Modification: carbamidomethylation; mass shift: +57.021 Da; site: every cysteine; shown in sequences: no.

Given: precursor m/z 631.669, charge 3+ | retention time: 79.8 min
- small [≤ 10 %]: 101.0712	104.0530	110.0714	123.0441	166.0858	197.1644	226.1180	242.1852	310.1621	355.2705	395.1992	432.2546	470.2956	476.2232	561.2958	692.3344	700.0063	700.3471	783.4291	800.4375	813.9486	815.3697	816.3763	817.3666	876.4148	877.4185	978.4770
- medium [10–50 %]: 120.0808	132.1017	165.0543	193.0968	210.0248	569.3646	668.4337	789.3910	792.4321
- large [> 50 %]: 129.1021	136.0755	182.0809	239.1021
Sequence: KIIDVVKTGIEQGSDAGY, 0.90
Intensity explained: 48%
Bond coverage: 8 of 17
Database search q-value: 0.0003
From protein: Trifunctional enzyme subunit alpha, mitochondrial (HADHA, P40939)
Location: 303-320
Organism: Homo sapiens
Fragment annotation: 101.0712 immonium Q | 136.0755 immonium Y | 182.0809 y1 | 239.1021 y2 | 242.1852 b2 | 355.2705 b3 | 470.2956 b4 | 569.3646 b5 | 668.4337 b6 | 783.4291 b15-18^2 | 792.4321 b15^2

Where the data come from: The biological material was derived from Homo sapiens. Sample conditions: material: prefrontal cortex, sarkosyl-insoluble filament extract; clinical group: FTLD-TDP type C; extract: sarkosyl-insoluble, chymotrypsin digest; fraction: 4. The protein sample was treated with chymotrypsin for digestion. The fragmentation method was HCD, and the measurements were made on Q Exactive Plus.